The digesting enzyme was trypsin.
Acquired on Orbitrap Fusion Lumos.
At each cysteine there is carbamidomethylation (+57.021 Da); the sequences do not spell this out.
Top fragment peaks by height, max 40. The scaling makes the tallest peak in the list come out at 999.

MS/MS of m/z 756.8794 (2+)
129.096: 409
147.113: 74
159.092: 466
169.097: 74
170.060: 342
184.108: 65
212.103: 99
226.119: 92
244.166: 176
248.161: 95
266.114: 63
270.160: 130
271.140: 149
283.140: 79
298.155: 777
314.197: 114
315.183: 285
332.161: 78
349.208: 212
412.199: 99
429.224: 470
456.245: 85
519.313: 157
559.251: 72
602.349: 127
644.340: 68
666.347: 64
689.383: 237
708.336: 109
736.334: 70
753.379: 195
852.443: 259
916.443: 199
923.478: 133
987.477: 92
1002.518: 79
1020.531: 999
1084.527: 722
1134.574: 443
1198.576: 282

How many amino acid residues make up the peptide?
13 amino acid residues.

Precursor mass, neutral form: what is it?
It comes to 1511.744 Da, via (m/z − 1.00728) × 2.

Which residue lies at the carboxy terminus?
K, that is, lysine.

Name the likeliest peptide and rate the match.
- WKNPAYSM[+15.9949]GITTK - high, 99%

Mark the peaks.
y1 = 147.113, immonium W = 159.092, int. PA = 169.097, int. NP-CO = 184.108, int. NP = 212.103, y2 = 248.161, int. NPA = 283.140, b2-NH3 = 298.155, b2 = 315.183, int. PAY = 332.161, y3 = 349.208, b3-NH3 = 412.199, b3 = 429.224, y5 = 519.313, y6-CH4SO = 602.349, y6 = 666.347, y7-CH4SO = 689.383, y7 = 753.379, y8-CH4SO = 852.443, y8 = 916.443, y9-CH4SO = 923.478, y9 = 987.477, y10-CH4SO = 1020.531, y10 = 1084.527, y11-CH4SO = 1134.574, y11 = 1198.576

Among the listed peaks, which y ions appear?
y1, y2, y3, y5, y6, y7, y8, y9, y10 and y11.

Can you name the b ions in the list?
b2 and b3.